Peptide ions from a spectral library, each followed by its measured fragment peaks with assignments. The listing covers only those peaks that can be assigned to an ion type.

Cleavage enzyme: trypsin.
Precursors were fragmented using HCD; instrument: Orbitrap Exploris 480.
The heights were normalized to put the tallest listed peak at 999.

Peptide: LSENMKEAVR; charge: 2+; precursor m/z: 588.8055
101.107: 53 [immonium K]
102.055: 160 [immonium E]
104.053: 92 [immonium M]
173.128: 170 [a2]
175.119: 264 [y1]
183.113: 138 [b2-18]
201.123: 181 [b2]
312.155: 76 [b3-18]
331.125: 81 [internal SEN]
345.224: 124 [y3]
424.227: 269 [y7^2]
444.210: 65 [b4]
474.267: 249 [y4]
479.742: 190 [y8-18^2]
488.747: 312 [y8^2]
523.260: 87 [y9-18^2]
523.753: 55 [y9-17^2]
532.263: 999 [y9^2]
579.799: 243 [p-18^2]
602.364: 369 [y5]
733.407: 224 [y6]
830.428: 90 [y7-17]
847.446: 300 [y7]
959.460: 86 [y8-17]
976.490: 221 [y8]
1046.500: 101 [y9-17]
1063.521: 195 [y9]
Estimated confidence: secure

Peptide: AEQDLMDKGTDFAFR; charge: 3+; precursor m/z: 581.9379
101.071: 296 [immonium Q]
102.055: 206 [immonium E]
104.053: 72 [immonium M]
120.081: 176 [immonium F]
173.092: 281 [a2]
175.119: 448 [y1]
183.077: 70 [b2-18]
201.087: 128 [b2]
301.151: 270 [a3]
319.161: 68 [y5-18^2]
322.185: 525 [y2]
393.224: 999 [y3]
471.248: 63 [y8^2]
528.767: 53 [y9^2]
540.295: 110 [y4]
594.279: 156 [y10^2]
650.817: 104 [y11^2]
655.325: 49 [y5]
708.335: 119 [y12^2]
763.356: 93 [y13-18^2]
763.852: 151 [y13-17^2]
772.361: 147 [y13^2]
813.387: 165 [y7]
941.494: 56 [y8]
1056.510: 89 [y9]
Estimated confidence: secure

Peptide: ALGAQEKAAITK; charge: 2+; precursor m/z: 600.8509
101.071: 90 [immonium Q]
101.107: 49 [immonium K]
102.055: 76 [immonium E]
129.066: 60 [internal GA]
129.102: 561 [y1-18]
130.086: 189 [y1-17]
143.118: 65 [internal LG-28]
147.113: 413 [y1]
157.133: 801 [a2]
171.113: 65 [internal LG]
185.128: 330 [b2]
200.103: 36 [internal AQ]
230.150: 108 [y2-18]
240.134: 23 [internal EK-18]
242.150: 346 [b3]
248.160: 528 [y2]
257.125: 49 [internal GAQ]
258.109: 32 [internal QE]
258.144: 23 [internal EK]
285.193: 84 [a4]
313.187: 90 [b4]
361.246: 83 [y3]
386.167: 30 [internal GAQE]
420.734: 28 [b9^2]
432.284: 74 [y4]
435.757: 77 [y8-18^2]
436.250: 107 [y8-17^2]
441.247: 38 [b5]
444.762: 62 [y8^2]
480.282: 174 [y9^2]
499.787: 45 [y10-18^2]
500.279: 62 [y10-17^2]
503.316: 119 [y5]
508.790: 999 [y10^2]
527.796: 35 [b11^2]
552.284: 34 [b6-18]
556.819: 28 [y11-17^2]
565.333: 392 [y11^2]
570.292: 73 [b6]
591.842: 127 [p-18^2]
592.335: 181 [p-17^2]
631.415: 158 [y6]
698.380: 29 [b7]
751.415: 25 [b8-18]
760.457: 248 [y7]
769.421: 230 [b8]
840.455: 217 [b9]
871.489: 109 [y8-17]
888.513: 312 [y8]
925.546: 24 [a10]
953.543: 276 [b10]
998.566: 31 [y10-18]
999.547: 53 [y10-17]
1016.574: 657 [y10]
1054.589: 95 [b11]
Estimated confidence: secure

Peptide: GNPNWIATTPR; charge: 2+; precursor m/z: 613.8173
155.045: 85 [b2-17]
159.091: 181 [immonium W]
172.072: 130 [b2]
175.119: 155 [y1]
184.108: 93 [internal NP-28]
212.103: 630 [internal NP]
252.098: 69 [b3-17]
255.145: 50 [y2-17]
269.125: 36 [b3]
272.172: 160 [y2]
301.130: 40 [internal NW]
366.140: 102 [b4-17]
373.221: 86 [y3]
383.168: 29 [b4]
398.182: 308 [internal PNW]
474.267: 242 [y4]
511.267: 71 [internal PNWI]
519.281: 51 [y9-18^2]
519.775: 116 [y9-17^2]
527.295: 27 [y5-18]
528.285: 667 [y9^2]
545.304: 999 [y5]
552.219: 113 [b5-17]
569.247: 82 [b5]
582.306: 34 [internal PNWIA]
605.304: 247 [p-17^2]
658.389: 824 [y6]
844.468: 664 [y7]
941.491: 41 [y8-17]
958.511: 338 [y8]
1038.540: 49 [y9-17]
1055.564: 281 [y9]
Estimated confidence: secure